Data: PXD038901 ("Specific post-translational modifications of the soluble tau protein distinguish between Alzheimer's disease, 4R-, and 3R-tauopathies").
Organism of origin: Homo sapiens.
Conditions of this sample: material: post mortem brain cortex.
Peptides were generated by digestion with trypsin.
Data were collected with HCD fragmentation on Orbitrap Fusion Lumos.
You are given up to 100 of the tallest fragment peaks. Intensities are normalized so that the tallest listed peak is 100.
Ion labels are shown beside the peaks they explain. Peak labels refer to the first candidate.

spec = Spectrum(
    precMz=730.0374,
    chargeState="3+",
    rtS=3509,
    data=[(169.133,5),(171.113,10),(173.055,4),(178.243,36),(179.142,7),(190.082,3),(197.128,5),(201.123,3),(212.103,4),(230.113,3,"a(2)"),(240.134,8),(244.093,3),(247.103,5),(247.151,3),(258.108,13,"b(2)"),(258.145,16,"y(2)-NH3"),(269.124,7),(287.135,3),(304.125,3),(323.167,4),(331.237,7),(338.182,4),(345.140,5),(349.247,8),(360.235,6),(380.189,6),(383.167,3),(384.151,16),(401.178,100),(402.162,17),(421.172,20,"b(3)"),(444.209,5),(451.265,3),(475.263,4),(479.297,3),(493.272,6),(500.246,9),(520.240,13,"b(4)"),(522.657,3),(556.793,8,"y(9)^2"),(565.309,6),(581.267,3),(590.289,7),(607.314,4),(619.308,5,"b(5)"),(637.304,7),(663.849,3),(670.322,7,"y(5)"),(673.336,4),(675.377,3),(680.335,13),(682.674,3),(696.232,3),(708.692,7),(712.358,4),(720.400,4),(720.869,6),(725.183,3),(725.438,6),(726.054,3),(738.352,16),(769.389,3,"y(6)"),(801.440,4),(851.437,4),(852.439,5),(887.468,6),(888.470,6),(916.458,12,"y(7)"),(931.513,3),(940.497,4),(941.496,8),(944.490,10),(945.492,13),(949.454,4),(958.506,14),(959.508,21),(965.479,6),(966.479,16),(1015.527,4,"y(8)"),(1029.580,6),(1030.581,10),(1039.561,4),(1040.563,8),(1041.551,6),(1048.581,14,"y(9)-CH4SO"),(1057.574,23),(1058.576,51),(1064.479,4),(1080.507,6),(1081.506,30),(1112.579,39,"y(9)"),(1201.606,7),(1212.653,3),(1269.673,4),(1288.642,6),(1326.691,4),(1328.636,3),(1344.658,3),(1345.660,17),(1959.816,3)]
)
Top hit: [+43.0058]-DVYVVTDQIPVFVTM[+15.9949]FQK (prob. 90%)
Elemental formula: C101H154N22O30S; Calculated monoisotopic mass: 2187.0922 Da; Precursor mass error: -0.8 ppm; Share of listed intensity explained: 18%; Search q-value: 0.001; Protein match: Transmembrane glycoprotein NMB (GPNMB, Q14956); Species: Homo sapiens; Observed mass: 2187.090 Da